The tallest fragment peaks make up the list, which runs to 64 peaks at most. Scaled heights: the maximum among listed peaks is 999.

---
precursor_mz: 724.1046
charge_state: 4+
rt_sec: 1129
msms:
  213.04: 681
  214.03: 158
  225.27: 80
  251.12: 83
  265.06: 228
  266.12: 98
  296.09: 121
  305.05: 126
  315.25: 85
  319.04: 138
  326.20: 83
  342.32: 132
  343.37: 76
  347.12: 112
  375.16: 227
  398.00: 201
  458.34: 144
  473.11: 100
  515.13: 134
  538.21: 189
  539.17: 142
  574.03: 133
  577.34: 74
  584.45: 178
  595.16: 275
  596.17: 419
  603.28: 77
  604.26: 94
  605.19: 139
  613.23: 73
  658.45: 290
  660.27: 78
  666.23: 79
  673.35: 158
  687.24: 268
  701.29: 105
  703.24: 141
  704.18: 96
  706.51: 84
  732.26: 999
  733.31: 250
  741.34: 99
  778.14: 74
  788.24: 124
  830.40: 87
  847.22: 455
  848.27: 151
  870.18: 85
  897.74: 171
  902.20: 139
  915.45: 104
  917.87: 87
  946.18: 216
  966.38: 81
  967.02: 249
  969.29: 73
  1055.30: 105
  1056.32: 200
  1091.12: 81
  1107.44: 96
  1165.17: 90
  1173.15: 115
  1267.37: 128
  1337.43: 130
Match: VLEDFVEIHGKHNERQDDHGYISR, 99%
Chemical formula: C125H189N39O41; Intensity explained: 34%; Bond coverage: 8 of 23; Source protein: Alpha-crystallin A chain (Cryaa, P24622); Species: Mus musculus; Order not fixed by the main ion series: V1-L2, E3-F5, E7-D17, I22-R24
Interpreted peaks: 213.04 -> b2, 375.16 -> y3, 538.21 -> y4, 577.34 -> y5-H2O, 595.16 -> y5, 604.26 -> b5, 703.24 -> b6, 732.26 -> y6, 733.31 -> y6 isotope, 847.22 -> y7, 848.27 -> y7 isotope

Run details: The sample originates from Mus musculus. The digest was prepared with trypsin. Spectra were acquired on LTQ Orbitrap Velos. Fragment m/z values are accurate only to about 0.5.